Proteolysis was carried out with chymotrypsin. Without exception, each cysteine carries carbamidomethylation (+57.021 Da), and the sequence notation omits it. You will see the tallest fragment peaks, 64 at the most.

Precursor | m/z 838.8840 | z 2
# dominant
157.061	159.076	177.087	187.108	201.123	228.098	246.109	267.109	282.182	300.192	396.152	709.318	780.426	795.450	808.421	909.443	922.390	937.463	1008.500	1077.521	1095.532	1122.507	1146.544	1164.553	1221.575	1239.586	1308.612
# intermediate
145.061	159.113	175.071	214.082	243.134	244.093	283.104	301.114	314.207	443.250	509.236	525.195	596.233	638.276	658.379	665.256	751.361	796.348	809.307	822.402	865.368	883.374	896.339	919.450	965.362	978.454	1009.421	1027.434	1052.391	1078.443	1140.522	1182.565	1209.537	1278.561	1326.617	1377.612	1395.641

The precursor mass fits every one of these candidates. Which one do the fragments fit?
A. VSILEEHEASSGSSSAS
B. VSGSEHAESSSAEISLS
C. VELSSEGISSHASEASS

(A)
Matched b and y fragment ions: 10 for A, 1 for B and 0 for C.

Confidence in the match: confident
Assignments: internal-SG at 145.061, internal-SS-18 at 157.061, y2-18 at 159.076, a2 at 159.113, internal-SS at 175.071, y2 at 177.087, b2 at 187.108, internal-SI at 201.123, internal-LE at 243.134, y3-18 at 246.109, internal-EH at 267.109, b3-18 at 282.182, b3 at 300.192, internal-SIL at 314.207, internal-EEH at 396.152, internal-SILE at 443.250, internal-LEEH at 509.236, internal-EEHE at 525.195, a7 at 780.426, b7 at 808.421, b8-18 at 919.450, b8 at 937.463, b9 at 1008.500, b10-18 at 1077.521, b10 at 1095.532, b11-18 at 1164.553, b11 at 1182.565, b12-18 at 1221.575, b12 at 1239.586, b13-18 at 1308.612, b13 at 1326.617, b14-18 at 1395.641